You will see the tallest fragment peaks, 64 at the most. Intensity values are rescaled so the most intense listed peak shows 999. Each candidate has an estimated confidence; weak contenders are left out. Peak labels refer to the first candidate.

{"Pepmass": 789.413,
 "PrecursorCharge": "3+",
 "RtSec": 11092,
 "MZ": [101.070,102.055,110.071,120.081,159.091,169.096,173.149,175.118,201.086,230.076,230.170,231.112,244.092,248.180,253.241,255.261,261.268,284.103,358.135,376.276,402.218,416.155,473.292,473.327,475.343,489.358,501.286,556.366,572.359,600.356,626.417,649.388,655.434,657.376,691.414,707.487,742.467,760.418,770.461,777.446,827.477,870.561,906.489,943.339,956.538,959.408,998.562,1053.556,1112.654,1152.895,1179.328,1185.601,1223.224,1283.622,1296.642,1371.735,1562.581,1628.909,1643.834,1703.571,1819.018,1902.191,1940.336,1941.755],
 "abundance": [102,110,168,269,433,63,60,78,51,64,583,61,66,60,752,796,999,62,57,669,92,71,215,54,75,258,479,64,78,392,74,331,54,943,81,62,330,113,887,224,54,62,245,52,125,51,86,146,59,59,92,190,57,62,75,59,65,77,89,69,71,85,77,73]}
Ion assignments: y1+ +K[TMT6plex] 376.276 | y2+ +L 489.358 | y3+ +C[Carbamidomethyl] 649.388 | y4+ +Q 777.446 | y5+ +E 906.489 | y6+ +F 1053.556 | y8+ +DQ 1296.642 | b2+ +[TMT6plex]-DG 402.218 | b3+ +V 501.286 | b4+ +V 600.356 | b5+ +G 657.376 | b6+ +L 770.461 | b7+ +W 956.538 | b9+ +ND 1185.601 | y4-NH3+ 760.418 | a3+ 473.292 | a4+ 572.359 | a6+ 742.467 | internal ND 230.076 | internal DQ 244.092 | internal NDQ 358.135 | internal WND 416.155 | Q immonium 101.070 | E immonium 102.055 | F immonium 120.081 | W immonium 159.091 | intact tag 230.170
Top hit: [TMT6plex]-DGVVGLWNDQFEQC[Carbamidomethyl]LK[TMT6plex]
Est. probability: 99%
Could also be: none
Modifications: a TMT 6/10/11-plex tag on the N-terminus, carbamidomethylation on C14 and a TMT 6/10/11-plex tag on K16; Calculated mass: 2365.2142 Da; Share of listed intensity explained: 61%; Backbone bonds with an ion: 14 of 15; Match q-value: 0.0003; Taxon: Mytilus galloprovincialis

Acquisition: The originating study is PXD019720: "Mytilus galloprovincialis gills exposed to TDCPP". Organism of origin: Mytilus galloprovincialis. Recorded for this sample: run type: fraction series; material: gills; mixed conditions: control, solvent control (acetone) and TDCPP 10 µg/L at 7 and 28 days; extract: high pH reversed-phase peptide fraction; fraction: fraction 5. Cleaved with trypsin. The instrument in this experiment was LTQ Orbitrap Elite.